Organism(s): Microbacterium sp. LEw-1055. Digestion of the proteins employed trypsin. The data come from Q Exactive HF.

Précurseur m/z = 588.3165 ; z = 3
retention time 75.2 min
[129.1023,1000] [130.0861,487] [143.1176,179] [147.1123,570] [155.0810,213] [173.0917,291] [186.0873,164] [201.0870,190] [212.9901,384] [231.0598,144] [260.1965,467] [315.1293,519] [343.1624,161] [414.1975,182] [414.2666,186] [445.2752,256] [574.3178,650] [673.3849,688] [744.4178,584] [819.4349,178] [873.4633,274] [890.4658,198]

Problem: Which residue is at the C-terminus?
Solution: That is lysine (K).

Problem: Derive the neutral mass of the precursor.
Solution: The m/z less the proton mass (1.00728), all multiplied by 3, is 1761.928 Da.

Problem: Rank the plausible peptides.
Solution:
1. KTALFNSGAEAVENAIK - almost certain

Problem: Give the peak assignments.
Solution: y1-H2O = 129.10, y1-NH3 = 130.09, y1 = 147.11, int(TA-H2O) = 155.08, int(TA) = 173.09, int(NA) = 186.09, int(AE) = 201.09, y2 = 260.20, int(ENA) = 315.13, int(VEN) = 343.16, int(AVEN) = 414.20, b4 = 414.27, y4 = 445.28, y5 = 574.32, y6 = 673.38, y7 = 744.42, b8 = 819.43, y8 = 873.46, b9 = 890.47

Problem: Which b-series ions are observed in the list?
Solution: b4, b8 and b9.

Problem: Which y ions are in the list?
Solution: y1, y2, y4, y5, y6, y7 and y8.